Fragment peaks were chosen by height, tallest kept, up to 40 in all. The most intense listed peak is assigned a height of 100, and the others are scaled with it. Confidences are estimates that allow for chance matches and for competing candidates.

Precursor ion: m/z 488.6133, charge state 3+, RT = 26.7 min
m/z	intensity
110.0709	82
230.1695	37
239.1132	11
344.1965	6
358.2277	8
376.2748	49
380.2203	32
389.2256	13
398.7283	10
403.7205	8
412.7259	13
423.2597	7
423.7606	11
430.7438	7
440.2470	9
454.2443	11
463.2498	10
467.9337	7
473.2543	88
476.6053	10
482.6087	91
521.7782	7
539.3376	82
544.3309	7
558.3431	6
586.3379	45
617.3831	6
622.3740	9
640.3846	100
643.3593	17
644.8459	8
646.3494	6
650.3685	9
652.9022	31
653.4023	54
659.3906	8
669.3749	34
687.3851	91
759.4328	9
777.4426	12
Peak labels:
y1+	376.2748
y2+	539.3376
y3+	640.3846
y4+	777.4426
y4++	389.2256
b1+	358.2277
b2+	473.2543
b3+	586.3379
b4+	687.3851
b5++	412.7259
b6++	463.2498
y3-H2O+	622.3740
y4-H2O+	759.4328
y4-H2O++	380.2203
y5-H2O++	430.7438
b4-H2O+	669.3749
b5-H2O++	403.7205
b6-H2O++	454.2443
a3+	558.3431
a4+	659.3906
precursor-H2O+++	482.6087
int TH	239.1132
Imm-H	110.0709
whole tag	230.1695
Candidate: [+229.1629]-QDITHTYK[+229.1629] (confidence 0.99)
PTMs: a TMT 6/10/11-plex tag on the N-terminus and a TMT 6/10/11-plex tag on K8 | Molecular formula: C60[13C]8H108N14[15N]2O19 | Calculated mass: 1462.8186 Da | Error: -0.3 ppm | Share of listed intensity explained: 81% | Bond coverage: 7 of 7 | Protein match: Protein-glutamine gamma-glutamyltransferase 2 (TGM2, A0ABI7XYT1) | Position in protein: 526-533 | Organism: Felis catus

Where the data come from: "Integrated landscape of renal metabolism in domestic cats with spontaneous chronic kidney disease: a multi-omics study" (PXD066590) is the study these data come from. Organism of origin: Felis catus. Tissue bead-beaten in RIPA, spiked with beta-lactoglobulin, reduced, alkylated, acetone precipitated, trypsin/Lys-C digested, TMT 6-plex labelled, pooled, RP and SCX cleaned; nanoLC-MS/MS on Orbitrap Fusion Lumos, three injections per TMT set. Recorded for this sample: material: kidney cortex. For digestion, trypsin was used. Acquisition was done on Orbitrap Fusion Lumos.